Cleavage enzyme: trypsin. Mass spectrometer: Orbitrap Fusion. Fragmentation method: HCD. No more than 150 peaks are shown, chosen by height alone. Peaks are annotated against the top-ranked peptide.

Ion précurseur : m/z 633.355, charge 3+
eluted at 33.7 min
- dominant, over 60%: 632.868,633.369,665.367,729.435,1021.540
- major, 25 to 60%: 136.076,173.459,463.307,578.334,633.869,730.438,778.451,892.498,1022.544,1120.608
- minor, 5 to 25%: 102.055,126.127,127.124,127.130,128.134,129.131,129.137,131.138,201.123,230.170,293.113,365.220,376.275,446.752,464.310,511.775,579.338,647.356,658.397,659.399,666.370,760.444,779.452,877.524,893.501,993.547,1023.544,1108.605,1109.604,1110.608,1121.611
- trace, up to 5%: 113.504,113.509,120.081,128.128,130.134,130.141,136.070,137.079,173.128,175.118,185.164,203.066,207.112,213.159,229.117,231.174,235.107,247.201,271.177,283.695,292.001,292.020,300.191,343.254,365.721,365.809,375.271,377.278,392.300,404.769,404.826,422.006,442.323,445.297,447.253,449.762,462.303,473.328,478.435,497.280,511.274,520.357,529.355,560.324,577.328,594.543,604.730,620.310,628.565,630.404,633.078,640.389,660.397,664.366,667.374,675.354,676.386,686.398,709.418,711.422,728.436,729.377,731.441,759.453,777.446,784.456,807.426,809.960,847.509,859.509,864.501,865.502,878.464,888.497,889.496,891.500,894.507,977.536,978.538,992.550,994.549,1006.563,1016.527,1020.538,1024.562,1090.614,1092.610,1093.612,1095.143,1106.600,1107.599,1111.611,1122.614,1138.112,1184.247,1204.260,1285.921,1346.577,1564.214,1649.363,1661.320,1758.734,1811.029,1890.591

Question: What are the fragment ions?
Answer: {"376.275": "y1 +K(+229.16)", "463.307": "y2 +S", "578.334": "y3 +D", "665.367": "y4 +S", "778.451": "y5 +L", "877.524": "y6 +V", "1006.563": "y7 +E", "343.254": "b1 +(+229.16)-L", "442.323": "b2 +V", "529.355": "b3 +S", "658.397": "b4 +E", "729.435": "b5 +A", "892.498": "b6 +Y", "1021.540": "b7 +E", "1120.608": "b8 +V", "445.297": "y2-H2O", "560.324": "y3-H2O", "647.356": "y4-H2O", "760.444": "y5-H2O", "859.509": "y6-H2O", "640.389": "b4-H2O", "711.422": "b5-H2O", "630.404": "a4", "864.501": "a6", "993.547": "a7", "1092.610": "a8", "173.128": "int(LS-CO)", "185.164": "int(VL-CO)", "201.123": "int(LS)", "203.066": "int(SD)", "207.112": "int(AY-CO)", "213.159": "int(VL)", "229.117": "int(EV)", "235.107": "int(AY)", "293.113": "int(YE)", "300.191": "int(VLS)", "102.055": "imm E", "136.076": "imm Y", "230.170": "intact tag", "126.127": "reporter", "127.124": "reporter", "127.130": "reporter", "128.128": "reporter", "128.134": "reporter", "129.131": "reporter", "129.137": "reporter", "130.134": "reporter", "130.141": "reporter", "131.138": "reporter", "137.079": "imm Y M+1", "231.174": "intact tag M+1", "377.278": "y1 M+1", "464.310": "y2 M+1", "579.338": "y3 M+1", "659.399": "b4 M+1", "660.397": "b4 M+2", "666.370": "y4 M+1", "667.374": "y4 M+2", "730.438": "b5 M+1", "731.441": "b5 M+2", "779.452": "y5 M+1", "865.502": "a6 M+1", "893.501": "b6 M+1", "894.507": "b6 M+2", "994.549": "a7 M+1", "1022.544": "b7 M+1", "1023.544": "b7 M+2", "1093.612": "a8 M+1", "1121.611": "b8 M+1", "1122.614": "b8 M+2"}

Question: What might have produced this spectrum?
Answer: (+229.16)-LVSEAYEVLSDSK(+229.16), 99%
Likely also present: (+229.16)-FEAVMAVLR/2 at m/z 632.87, with y1 175.118, b4 676.386, y7 759.453, b5 807.426, b6 878.464, y8 888.497, b7 977.536, b8 1090.614